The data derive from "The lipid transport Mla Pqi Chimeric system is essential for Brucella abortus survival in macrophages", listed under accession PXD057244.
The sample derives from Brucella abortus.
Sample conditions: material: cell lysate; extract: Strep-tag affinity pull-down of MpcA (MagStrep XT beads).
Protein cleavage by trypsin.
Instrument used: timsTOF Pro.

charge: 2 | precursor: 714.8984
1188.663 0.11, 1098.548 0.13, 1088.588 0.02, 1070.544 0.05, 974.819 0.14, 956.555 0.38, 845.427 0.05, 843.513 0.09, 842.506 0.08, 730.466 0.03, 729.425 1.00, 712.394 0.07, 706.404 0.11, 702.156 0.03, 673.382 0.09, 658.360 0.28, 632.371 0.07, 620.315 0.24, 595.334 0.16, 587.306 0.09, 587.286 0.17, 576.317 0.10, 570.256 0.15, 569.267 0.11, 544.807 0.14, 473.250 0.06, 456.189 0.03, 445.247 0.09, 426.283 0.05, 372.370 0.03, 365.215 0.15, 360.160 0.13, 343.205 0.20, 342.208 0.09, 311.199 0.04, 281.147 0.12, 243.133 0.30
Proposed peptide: IEVMNIPTDKIR [99%]
Mods: none
Theoretical neutral mass: 1427.7806 Da
Error: +1.1 ppm
Bond coverage: 7 of 11
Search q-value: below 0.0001
Source protein: Polyribonucleotide nucleotidyltransferase (pnp, Q57A96)
Order not shown by the fragments: T8-R12
Annotated peaks:
| m/z | ion |
|---|---|
| 243.133 | b2 |
| 342.208 | b3 |
| 360.160 | int(EVM) |
| 365.215 | y6^2+ |
| 445.247 | a4 |
| 473.250 | b4 |
| 569.267 | b5-18 |
| 570.256 | b5-17 |
| 587.286 | b5 |
| 632.371 | y5 |
| 658.360 | y11^2+ |
| 712.394 | y6-17 |
| 729.425 | y6 |
| 842.506 | y7 |
| 956.555 | y8 |